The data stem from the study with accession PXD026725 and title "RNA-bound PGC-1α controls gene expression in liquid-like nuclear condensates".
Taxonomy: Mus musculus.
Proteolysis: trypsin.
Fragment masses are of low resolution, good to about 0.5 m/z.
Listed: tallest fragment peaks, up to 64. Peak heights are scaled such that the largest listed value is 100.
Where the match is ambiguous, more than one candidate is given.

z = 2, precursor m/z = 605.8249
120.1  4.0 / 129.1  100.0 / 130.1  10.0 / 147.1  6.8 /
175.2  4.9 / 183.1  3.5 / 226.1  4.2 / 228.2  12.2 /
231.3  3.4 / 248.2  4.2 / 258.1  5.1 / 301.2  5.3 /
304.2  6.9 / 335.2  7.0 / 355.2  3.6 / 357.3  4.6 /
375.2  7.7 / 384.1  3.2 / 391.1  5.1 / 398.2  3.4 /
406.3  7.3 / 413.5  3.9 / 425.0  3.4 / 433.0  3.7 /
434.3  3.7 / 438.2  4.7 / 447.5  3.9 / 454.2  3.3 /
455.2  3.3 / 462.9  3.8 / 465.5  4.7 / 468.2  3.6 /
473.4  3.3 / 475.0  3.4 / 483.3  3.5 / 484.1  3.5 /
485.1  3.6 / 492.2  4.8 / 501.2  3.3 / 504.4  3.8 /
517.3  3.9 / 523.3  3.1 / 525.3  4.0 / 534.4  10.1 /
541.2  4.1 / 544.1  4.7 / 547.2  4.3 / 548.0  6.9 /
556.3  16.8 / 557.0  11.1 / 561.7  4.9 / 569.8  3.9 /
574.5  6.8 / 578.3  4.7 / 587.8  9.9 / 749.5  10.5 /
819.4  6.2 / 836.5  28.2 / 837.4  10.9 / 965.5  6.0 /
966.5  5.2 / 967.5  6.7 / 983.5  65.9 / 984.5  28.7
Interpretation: VKFSSQQASTK (prob. 99%)
Modified residues: none
Backbone bonds with an ion: 9 of 10
Protein match: PC4 and SFRS1-interacting protein (Psip1, Q99JF8)
Protein positions: 90-100
Species: Mus musculus
Assignments: 129.1 is y1-H2O | 983.5 is y9 | 984.5 is y9 isotope | 836.5 is y8 | 556.3 is y10++ | 228.2 is b2 | 837.4 is y8 isotope | 749.5 is y7 | 534.4 is y5 | 375.2 is b3 | 406.3 is y4 | 335.2 is y3 | 147.1 is y1 | 819.4 is y8-NH3 | 965.5 is y9-H2O | 357.3 is b3-H2O | 248.2 is y2 | 120.1 is F immonium | 517.3 is y5-NH3 | 434.3 is a4 | 231.3 is y2-NH3